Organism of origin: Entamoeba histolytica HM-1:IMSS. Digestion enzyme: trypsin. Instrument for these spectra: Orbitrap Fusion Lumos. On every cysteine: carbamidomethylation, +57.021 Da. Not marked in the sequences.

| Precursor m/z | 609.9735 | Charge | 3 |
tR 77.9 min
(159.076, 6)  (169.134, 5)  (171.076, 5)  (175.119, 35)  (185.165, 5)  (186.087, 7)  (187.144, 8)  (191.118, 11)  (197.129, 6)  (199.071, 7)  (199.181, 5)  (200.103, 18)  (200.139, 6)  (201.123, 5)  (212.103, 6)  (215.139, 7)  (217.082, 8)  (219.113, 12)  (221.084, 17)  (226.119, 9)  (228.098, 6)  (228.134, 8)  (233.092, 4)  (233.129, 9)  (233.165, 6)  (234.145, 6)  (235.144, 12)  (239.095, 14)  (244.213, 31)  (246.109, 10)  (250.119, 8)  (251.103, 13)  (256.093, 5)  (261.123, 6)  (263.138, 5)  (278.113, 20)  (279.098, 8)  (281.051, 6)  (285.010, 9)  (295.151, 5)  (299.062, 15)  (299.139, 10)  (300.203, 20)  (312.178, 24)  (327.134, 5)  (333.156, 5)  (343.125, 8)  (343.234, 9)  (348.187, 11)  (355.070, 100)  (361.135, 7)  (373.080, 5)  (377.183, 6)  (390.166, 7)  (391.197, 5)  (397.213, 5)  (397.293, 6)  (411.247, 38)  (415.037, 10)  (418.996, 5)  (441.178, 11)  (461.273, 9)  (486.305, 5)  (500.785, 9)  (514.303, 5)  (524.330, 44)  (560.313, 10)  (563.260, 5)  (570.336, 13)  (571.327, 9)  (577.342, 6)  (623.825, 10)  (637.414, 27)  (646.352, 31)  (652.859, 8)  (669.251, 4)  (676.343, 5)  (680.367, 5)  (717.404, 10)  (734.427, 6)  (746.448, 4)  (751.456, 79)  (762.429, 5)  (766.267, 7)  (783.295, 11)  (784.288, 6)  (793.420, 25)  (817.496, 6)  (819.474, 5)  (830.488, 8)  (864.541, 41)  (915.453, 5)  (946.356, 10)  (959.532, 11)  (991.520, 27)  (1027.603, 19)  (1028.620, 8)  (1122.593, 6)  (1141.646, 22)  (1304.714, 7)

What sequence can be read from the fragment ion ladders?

The neutral mass is 1826.899 Da for the 3+ precursor at m/z 609.9735.

The y series goes from the C-terminus, and its starting value is water plus a proton (19.018):
y1 175.119: +156.101 = R
y2 312.178: +137.059 = H
y3 411.247: +99.069 = V
y4 524.330: +113.083 = L/I
y5 637.414: +113.084 = L/I
y6 751.456: +114.042 = N
y7 864.541: +113.085 = L/I
y8 1027.603: +163.062 = Y
y9 1141.646: +114.043 = N
y10 1304.714: +163.068 = Y
The last y ion falls 523.19 short of MH+, which corresponds to an open gap

The b-ion series, read from the N-terminus, with a start of 1.007 (one proton):
b 246.109: +245.102 = perhaps M + N (order unknown)
b 361.135: +115.026 = D

b 361.135 plus y 1304.714 differs from the neutral mass plus two protons by 163.06 = Y

What the steps support is [245.102 Da]DYYNYLNLLVHR; they leave the rest open. L stands for leucine or isoleucine, which have the same mass.

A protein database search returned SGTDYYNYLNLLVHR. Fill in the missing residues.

The gap of 245.102 is SGT, calculated 245.101.
The whole peptide comes to 1826.895 Da, against 1826.899 measured.

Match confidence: 99%
Assigned peaks: 751.456 [y6], 524.330 [y4], 864.541 [y7], 411.247 [y3], 175.119 [y1], 637.414 [y5], 312.178 [y2], 1141.646 [y9], 1027.603 [y8], 783.295 [b7-H2O], 441.178 [internal-YYN], 946.356 [b8-H2O], 246.109 [b3], 571.327 [y9 2+], 343.125 [b4-H2O], 652.859 [y10 2+], 361.135 [b4], 1304.714 [y10], 228.098 [b3-H2O], 734.427 [y6-NH3], 391.197 [internal-NYL], 295.151 [y2-NH3], 514.303 [y8 2+], 669.251 [b6-H2O]